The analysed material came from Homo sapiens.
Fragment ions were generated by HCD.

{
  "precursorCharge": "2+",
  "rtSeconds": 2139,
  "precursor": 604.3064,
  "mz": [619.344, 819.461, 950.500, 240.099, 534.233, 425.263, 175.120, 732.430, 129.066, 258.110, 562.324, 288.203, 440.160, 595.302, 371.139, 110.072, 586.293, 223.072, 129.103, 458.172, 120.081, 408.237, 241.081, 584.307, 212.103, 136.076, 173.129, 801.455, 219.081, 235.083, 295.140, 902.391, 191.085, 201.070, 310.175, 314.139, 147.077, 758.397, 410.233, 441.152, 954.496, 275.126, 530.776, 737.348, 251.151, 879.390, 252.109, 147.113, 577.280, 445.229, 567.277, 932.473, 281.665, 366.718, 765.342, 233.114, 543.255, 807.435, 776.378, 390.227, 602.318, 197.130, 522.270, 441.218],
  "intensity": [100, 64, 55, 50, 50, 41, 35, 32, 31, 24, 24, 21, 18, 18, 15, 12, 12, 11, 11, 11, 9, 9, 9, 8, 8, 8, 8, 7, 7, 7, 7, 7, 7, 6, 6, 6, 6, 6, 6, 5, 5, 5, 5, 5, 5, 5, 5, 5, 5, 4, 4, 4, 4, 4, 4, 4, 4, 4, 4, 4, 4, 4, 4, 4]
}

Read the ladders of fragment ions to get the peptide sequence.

The precursor at m/z 604.3064, charge 2+, has a neutral mass of 1206.598 Da.

Take water plus a proton (19.018) as the start and read the y series from the C-terminus:
y1 175.120: +156.102 = R
y2 288.203: +113.083 = L/I
y3 425.263: +137.060 = H
y4 562.324: +137.061 = H
y5 619.344: +57.020 = G
y6 732.430: +113.086 = L/I
y7 819.461: +87.031 = S
y8 950.500: +131.039 = M
Mass difference, last y ion to MH+: 257.11 = a gap consistent with A + W, or E + Q

Together the steps give <257.11>MSLGHHLR, with each open stretch written as its mass. Any L could be I.

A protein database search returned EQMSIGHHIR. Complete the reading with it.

257.11: EQ, 257.101 by calculation
Peptide mass: 1206.593 Da (calculated).

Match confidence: firm, 99%
Fragment annotation: 110.072 (immonium H), 175.120 (y1), 191.085 (MS-CO internal), 201.070 (MS-H2O internal), 219.081 (MS internal), 240.099 (b2-H2O), 241.081 (b2-NH3), 251.151 (HI internal), 258.110 (b2), 275.126 (HH internal), 288.203 (y2), 310.175 (y5++), 366.718 (y6++), 371.139 (b3-H2O), 408.237 (y3-NH3), 410.233 (y7++), 425.263 (y3), 445.229 (IGHH internal), 458.172 (b4-H2O), 530.776 (y9-H2O++), 562.324 (y4), 595.302 (prec-H2O++), 602.318 (y5-NH3), 619.344 (y5), 732.430 (y6), 765.342 (b7-H2O), 801.455 (y7-H2O), 819.461 (y7), 902.391 (b8-H2O), 950.500 (y8)